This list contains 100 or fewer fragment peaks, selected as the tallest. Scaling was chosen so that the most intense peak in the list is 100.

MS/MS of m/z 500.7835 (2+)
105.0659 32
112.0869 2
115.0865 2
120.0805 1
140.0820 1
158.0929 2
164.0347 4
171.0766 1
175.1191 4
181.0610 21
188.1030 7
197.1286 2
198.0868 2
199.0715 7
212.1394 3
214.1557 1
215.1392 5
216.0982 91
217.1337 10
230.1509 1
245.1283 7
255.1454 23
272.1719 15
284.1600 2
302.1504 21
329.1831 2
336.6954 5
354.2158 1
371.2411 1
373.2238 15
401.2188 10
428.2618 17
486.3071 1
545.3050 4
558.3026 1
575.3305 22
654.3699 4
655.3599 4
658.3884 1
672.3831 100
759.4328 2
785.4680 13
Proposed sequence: SQIPFGVPR, probability 99%
Modified residues: none; Formula: C46H73N13O12; Theoretical neutral mass: 999.5502 Da; Bonds covered: 7 of 8; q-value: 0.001; Precursor neutral mass: 999.552 Da; Residues the ladder does not order: S1-Q2
Labelled peaks: 112.0869: imm R-NH3, 120.0805: imm F, 158.0929: y1-NH3, 175.1191: y1, 188.1030: a2, 197.1286: int(VP), 198.0868: b2-H2O, 199.0715: b2-NH3, 216.0982: b2, 217.1337: int(PF-CO), 245.1283: int(PF), 255.1454: y2-NH3, 272.1719: y2, 302.1504: int(PFG), 329.1831: b3, 336.6954: y6 2+, 354.2158: y3-NH3, 371.2411: y3, 401.2188: int(PFGV), 428.2618: y4, 558.3026: y5-NH3, 575.3305: y5, 655.3599: y6-NH3, 672.3831: y6, 785.4680: y7

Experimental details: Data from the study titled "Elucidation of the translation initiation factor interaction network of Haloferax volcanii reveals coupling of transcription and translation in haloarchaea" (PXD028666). The origin of the sample is Haloferax volcanii. Experimental condition: material: cytoplasmic extract, nickel affinity eluate; extract: His6-tag co-affinity isolation, tryptic digest. Digestion: trypsin. Run on LTQ Orbitrap Velos, fragmented with HCD.